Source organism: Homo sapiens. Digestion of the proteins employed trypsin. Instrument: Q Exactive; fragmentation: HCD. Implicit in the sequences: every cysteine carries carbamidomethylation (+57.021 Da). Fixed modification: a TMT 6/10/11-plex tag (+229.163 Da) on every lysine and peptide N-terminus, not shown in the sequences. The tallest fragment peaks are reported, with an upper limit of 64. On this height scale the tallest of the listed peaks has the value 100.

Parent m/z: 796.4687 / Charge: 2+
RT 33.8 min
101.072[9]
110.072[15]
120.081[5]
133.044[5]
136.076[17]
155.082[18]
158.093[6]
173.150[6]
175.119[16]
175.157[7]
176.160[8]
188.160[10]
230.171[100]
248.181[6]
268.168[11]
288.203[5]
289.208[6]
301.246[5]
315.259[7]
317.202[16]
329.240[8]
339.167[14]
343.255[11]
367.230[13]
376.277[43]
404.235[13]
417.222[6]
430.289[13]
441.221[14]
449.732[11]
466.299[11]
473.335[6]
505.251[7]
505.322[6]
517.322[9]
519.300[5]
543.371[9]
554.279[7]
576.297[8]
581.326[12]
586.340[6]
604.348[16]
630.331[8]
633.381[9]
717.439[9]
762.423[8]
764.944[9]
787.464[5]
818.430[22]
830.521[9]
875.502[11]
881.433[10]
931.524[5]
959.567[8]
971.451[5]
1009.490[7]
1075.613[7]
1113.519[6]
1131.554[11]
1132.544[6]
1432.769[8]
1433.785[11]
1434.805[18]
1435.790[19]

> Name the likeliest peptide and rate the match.
SSISILEQEK
Conf.: almost certain, 99%

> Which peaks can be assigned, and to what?
230.171 cleaved tag, 376.277 y1+, 604.348 b4+, 317.202 b1+, 404.235 b2+, 875.502 y5+, 830.521 b6+, 101.072 immonium Q, 717.439 b5+, 517.322 b3+, 633.381 y3+, 959.567 b7+, 762.423 y4+, 1075.613 y7+, 505.322 y2+, 289.208 a1+, 586.340 b4-H2O+, 787.464 p-H2O++

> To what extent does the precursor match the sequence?
From the calculated m/z, 796.4690, an error of -0.4 ppm follows.

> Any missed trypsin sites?
No.

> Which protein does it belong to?
Alpha-L-iduronidase (IDUA, P35475), residues 268 to 277.